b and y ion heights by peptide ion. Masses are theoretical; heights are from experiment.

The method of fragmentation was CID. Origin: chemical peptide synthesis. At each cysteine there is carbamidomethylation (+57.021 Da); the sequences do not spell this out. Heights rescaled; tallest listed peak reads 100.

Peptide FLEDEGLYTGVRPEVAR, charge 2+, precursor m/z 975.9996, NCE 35
345.224:5 y3
390.202:1 b3
442.259:1 y8^2+
474.267:1 y4
492.783:1 y9^2+
505.229:1 b4
571.320:13 y5
574.315:2 y10^2+
630.857:2 y11^2+
634.272:1 b5
659.367:33 y12^2+
691.293:1 b6
723.889:100 y13^2+
727.421:2 y6
739.370:1 b13^2+
781.402:22 y14^2+
804.377:1 b7
826.489:1 y7
845.923:3 y15^2+
853.425:1 b15^2+
883.511:2 y8
902.465:3 y16^2+
967.441:12 b8
984.559:1 y9
1068.488:1 b9
1125.510:1 b10
1147.622:2 y10
1224.578:1 b11
1260.706:1 y11
1317.727:1 y12
1380.679:9 b12
1446.770:1 y13
1477.732:1 b13
1561.797:1 y14
1606.775:8 b14
1690.839:1 y15
1705.843:1 b15
1776.880:7 b16
1803.924:1 y16

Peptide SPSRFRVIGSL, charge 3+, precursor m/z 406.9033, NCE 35
132.102:4 y1
185.092:1 b2
219.134:2 y2
272.124:1 b3
276.155:2 y3
288.150:1 b5^2+
366.201:1 b6^2+
389.239:3 y4
396.242:1 y7^2+
415.735:1 b7^2+
428.225:1 b4
472.277:11 b8^2+
474.293:1 y8^2+
488.308:1 y5
500.788:8 b9^2+
517.809:4 y9^2+
544.304:100 b10^2+
566.335:1 y10^2+
575.294:1 b5
644.409:1 y6
731.395:1 b6
791.477:1 y7

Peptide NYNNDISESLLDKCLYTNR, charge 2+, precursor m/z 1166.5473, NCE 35
390.210:11 y3
392.156:3 b3
506.199:4 b4
553.273:15 y4
591.800:1 y9^2+
621.226:14 b5
648.342:2 y10^2+
666.357:14 y5
691.858:2 y11^2+
734.310:9 b6
756.380:2 y12^2+
799.896:10 y13^2+
821.342:1 b7
826.388:46 y6
856.438:36 y14^2+
890.415:1 b15^2+
913.951:9 y15^2+
950.385:4 b8
954.483:100 y7
970.973:18 y16^2+
971.946:4 b16^2+
1022.470:3 b17^2+
1027.994:39 y17^2+
1037.417:7 b9
1069.510:46 y8
1079.491:6 b18^2+
1109.526:16 y18^2+
1150.501:11 b10
1182.594:25 y9
1263.585:7 b11
1295.678:15 y10
1378.612:17 b12
1382.710:49 y11
1506.707:3 b13
1511.752:15 y12
1598.784:48 y13
1666.738:5 b14
1711.868:20 y14
1779.822:5 b15
1940.938:1 y16
1942.885:8 b16

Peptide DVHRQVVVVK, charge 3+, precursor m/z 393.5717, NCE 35
147.113:6 y1
173.128:1 y3^2+
215.103:5 b2
222.663:1 y4^2+
246.181:7 y2
254.635:3 b4^2+
272.197:1 y5^2+
318.664:10 b5^2+
336.226:1 y6^2+
345.250:6 y3
352.162:5 b3
368.198:20 b6^2+
414.277:14 y7^2+
417.733:15 b7^2+
444.318:11 y4
467.267:40 b8^2+
482.806:100 y8^2+
508.263:3 b4
516.801:10 b9^2+
532.340:1 y9^2+
543.386:3 y5
636.321:1 b5
671.445:2 y6
735.390:1 b6
827.546:1 y7
834.458:2 b7
933.526:2 b8

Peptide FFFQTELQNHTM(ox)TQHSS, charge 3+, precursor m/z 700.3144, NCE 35
295.144:29 b2
330.141:2 y3
353.645:1 y6^2+
404.169:1 y7^2+
442.213:9 b3
458.199:1 y4
472.698:1 y8^2+
529.720:5 y9^2+
559.247:1 y5
570.271:8 b4
593.749:6 y10^2+
646.807:2 b10^2+
650.291:29 y11^2+
671.319:7 b5
706.282:6 y6
714.812:16 y12^2+
765.336:100 y13^2+
770.848:1 b12^2+
800.361:4 b6
807.330:6 y7
821.372:14 b13^2+
829.365:57 y14^2+
885.401:13 b14^2+
913.445:2 b7
944.389:1 y8
997.447:1 b16^2+
1041.504:2 b8
1058.432:1 y9
1155.547:1 b9
1186.491:1 y10
1292.606:1 b10
1299.575:1 y11
1393.654:1 b11
1428.617:1 y12
1529.665:1 y13

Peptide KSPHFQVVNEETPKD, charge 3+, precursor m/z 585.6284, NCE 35
180.100:1 y3^2+
216.134:3 b2
225.627:1 b4^2+
262.140:7 y2
295.145:1 y5^2+
299.161:4 b5^2+
313.187:1 b3
359.193:47 y3
363.190:27 b6^2+
412.724:52 b7^2+
416.688:7 y7^2+
450.246:21 b4
460.240:27 y4
462.259:64 b8^2+
466.222:9 y8^2+
515.756:3 y9^2+
519.280:19 b9^2+
589.283:6 y5
597.314:10 b5
648.323:32 b11^2+
653.320:12 y11^2+
698.846:80 b12^2+
718.325:27 y6
721.849:32 y12^2+
725.373:14 b6
747.373:4 b13^2+
770.376:40 y13^2+
811.420:9 b14^2+
813.892:67 y14^2+
824.441:20 b7
832.368:100 y7
923.510:14 b8
931.437:38 y8
1030.505:17 y9
1037.553:2 b9
1158.564:3 y10
1166.595:1 b10
1295.638:1 b11
1305.632:2 y11
1396.686:1 b12
1442.691:1 y12

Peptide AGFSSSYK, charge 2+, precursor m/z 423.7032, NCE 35
129.066:8 b2
147.113:2 y1
276.134:15 b3
286.140:1 y5^2+
310.176:3 y2
359.674:100 y6^2+
363.166:9 b4
388.185:3 y7^2+
397.208:8 y3
450.198:2 b5
484.240:28 y4
537.230:1 b6
571.272:81 y5
700.294:5 b7
718.341:60 y6
775.362:24 y7

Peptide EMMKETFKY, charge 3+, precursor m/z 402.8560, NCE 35
182.081:51 y1
229.126:5 y3^2+
261.090:2 b2
279.650:10 y4^2+
310.176:5 y2
325.138:17 b5^2+
344.171:12 y5^2+
408.219:86 y6^2+
449.196:1 b7^2+
457.245:100 y3
473.739:50 y7^2+
513.243:16 b8^2+
520.226:1 b4
539.259:28 y8^2+
558.292:26 y4
649.268:1 b5
687.335:4 y5
815.430:1 y6
897.384:1 b7

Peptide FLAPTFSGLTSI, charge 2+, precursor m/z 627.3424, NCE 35
219.134:8 y2
261.160:24 b2
320.182:10 y3
332.197:43 b3
429.250:1 b4
433.266:1 y4
490.287:11 y5
530.297:9 b5
577.319:48 y6
677.366:51 b6
724.388:9 y7
764.398:12 b7
821.419:1 b8
825.435:1 y8
922.488:100 y9
934.503:23 b9
993.525:6 y10
1035.551:21 b10
1106.609:1 y11
1122.583:9 b11